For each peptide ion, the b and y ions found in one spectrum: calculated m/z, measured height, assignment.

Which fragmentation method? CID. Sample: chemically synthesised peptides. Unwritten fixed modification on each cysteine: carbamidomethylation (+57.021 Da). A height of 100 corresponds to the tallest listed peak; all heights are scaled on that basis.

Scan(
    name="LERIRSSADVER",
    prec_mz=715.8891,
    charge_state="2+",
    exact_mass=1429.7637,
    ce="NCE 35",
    mz=np.array([304.162,382.183,399.235,403.230,512.319,514.778,516.775,518.257,564.312,589.294,594.826,628.833,659.347,668.420,676.326,755.452,763.358,913.521,919.459,1028.548,1032.543,1127.617,1256.659]),
    rel_int=np.array([3,3,7,100,3,55,9,7,15,4,76,57,4,24,24,1,22,7,3,84,7,7,91]),
    ion=["y2","y7^2","b3","y3","b4","b9^2","y9^2","y4","b10^2","y5","y10^2","b11^2","y11^2","b5","y6","b6","y7","b8","y8","b9","y9","b10","b11"]
)

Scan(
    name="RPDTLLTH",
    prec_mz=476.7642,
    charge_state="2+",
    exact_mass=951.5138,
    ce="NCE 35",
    mz=np.array([156.077,254.161,257.124,292.164,292.674,348.706,350.187,369.188,370.208,398.714,470.236,583.320,584.340,696.404,699.367,796.420,797.452]),
    rel_int=np.array([89,18,35,1,2,2,3,27,17,14,40,16,29,57,19,19,100]),
    ion=["y1","b2","y2","b5^2","y5^2","b6^2","y6^2","b3","y3","y7^2","b4","b5","y5","b6","y6","y7","b7"]
)

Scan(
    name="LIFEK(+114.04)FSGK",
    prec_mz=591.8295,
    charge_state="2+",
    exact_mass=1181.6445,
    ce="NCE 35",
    mz=np.array([204.134,219.621,227.175,291.166,340.690,374.244,405.211,438.235,478.745,490.266,503.286,518.777,535.287,680.373,745.424,809.415,892.493,956.484,979.525,1036.546,1069.568]),
    rel_int=np.array([5,2,18,9,1,8,1,16,100,2,13,9,42,20,10,22,7,90,6,9,2]),
    ion=["y2","y4^2","b2","y3","y5^2","b3","y6^2","y4","y7^2","b7^2","b4","b8^2","y8^2","y5","b5","y6","b6","y7","b7","b8","y8"]
)

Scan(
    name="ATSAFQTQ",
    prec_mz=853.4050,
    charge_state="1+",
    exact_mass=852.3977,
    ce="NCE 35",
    mz=np.array([248.124,331.161,376.183,478.230,523.251,594.288,606.288,681.320,707.336,782.368]),
    rel_int=np.array([4,3,24,19,32,12,73,28,100,2]),
    ion=["y2","b4","y3","b5","y4","y5","b6","y6","b7","y7"]
)

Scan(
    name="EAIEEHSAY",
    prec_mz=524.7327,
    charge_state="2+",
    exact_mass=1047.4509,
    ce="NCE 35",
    mz=np.array([182.081,201.087,253.118,314.171,340.150,368.151,424.693,434.196,443.214,477.209,606.252,709.315,735.294,848.378,867.384]),
    rel_int=np.array([93,11,5,7,2,7,82,9,5,27,68,2,100,32,43]),
    ion=["y1","b2","y2","b3","y3","y6^2","y7^2","b8^2","b4","y4","y5","b6","y6","y7","b8"]
)

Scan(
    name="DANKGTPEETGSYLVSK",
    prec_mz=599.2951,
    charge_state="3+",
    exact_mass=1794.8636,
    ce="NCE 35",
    mz=np.array([187.071,234.145,243.619,333.213,348.700,407.190,427.735,429.209,446.297,471.712,486.231,492.256,522.236,550.746,556.777,587.278,605.304,609.361,655.827,675.794,684.331,696.393,732.336,753.414,781.870,805.407,813.374,825.386,840.926,854.462,942.416,983.504,1112.547]),
    rel_int=np.array([1,6,1,5,1,4,8,22,5,8,6,4,16,11,3,100,6,8,4,12,8,13,6,29,7,22,7,3,2,11,5,5,1]),
    ion=["b2","y2","b5^2","y3","y6^2","b8^2","y8^2","b4","y4","b9^2","b5","y9^2","b10^2","b11^2","y10^2","b6","y11^2","y5","y12^2","b13^2","b7","y6","b14^2","y7","b15^2","y15^2","b8","b16^2","y16^2","y8","b9","y9","y10"]
)

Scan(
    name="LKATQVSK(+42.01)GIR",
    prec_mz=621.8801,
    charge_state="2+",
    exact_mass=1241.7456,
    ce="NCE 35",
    mz=np.array([175.119,242.186,313.223,345.224,414.271,501.291,515.330,542.330,565.338,602.362,641.398,701.430,728.430,829.489,898.536,930.537,955.557,1001.574,1068.641]),
    rel_int=np.array([2,14,6,13,4,1,21,9,30,39,12,31,3,24,10,40,2,100,26]),
    ion=["y1","b2","b3","y3","b4","y9^2","y4","b5","y10^2","y5","b6","y6","b7","y7","b8","y8","b9","y9","b10"]
)

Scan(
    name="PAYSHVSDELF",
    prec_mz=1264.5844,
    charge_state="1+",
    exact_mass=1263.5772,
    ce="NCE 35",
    mz=np.array([556.251,655.320,742.352,846.399,857.379,933.431,986.421,1096.495,1099.505,1167.532]),
    rel_int=np.array([9,28,5,7,22,6,46,6,100,2]),
    ion=["b5","b6","b7","y7","b8","y8","b9","y9","b10","y10"]
)

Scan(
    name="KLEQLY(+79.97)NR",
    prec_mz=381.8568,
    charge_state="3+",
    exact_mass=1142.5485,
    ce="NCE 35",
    mz=np.array([145.085,175.119,242.186,250.147,266.599,289.162,306.689,323.141,371.229,387.171,428.204,451.692,485.226,499.287,508.234,532.192,612.372,645.276]),
    rel_int=np.array([1,6,7,7,19,55,14,33,16,1,19,12,1,67,2,100,16,9]),
    ion=["y2^2","y1","b2","b4^2","y3^2","y2","b5^2","y4^2","b3","y5^2","b6^2","y6^2","b7^2","b4","y7^2","y3","b5","y4"]
)

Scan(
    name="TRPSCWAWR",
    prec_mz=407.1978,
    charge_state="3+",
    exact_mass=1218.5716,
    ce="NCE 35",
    mz=np.array([129.582,175.119,181.103,216.621,221.624,258.156,301.639,309.661,355.209,361.198,389.676,394.679,430.198,432.235,433.192,442.241,481.719,523.237,559.769,602.271,618.315,788.351]),
    rel_int=np.array([10,6,1,8,4,12,31,15,2,39,100,69,54,55,14,4,17,7,1,51,39,2]),
    ion=["b2^2","y1","y2^2","y3^2","b4^2","b2","b5^2","y4^2","b3","y2","y5^2","b6^2","b7^2","y3","y6^2","b4","y7^2","b8^2","y8^2","b5","y4","b6"]
)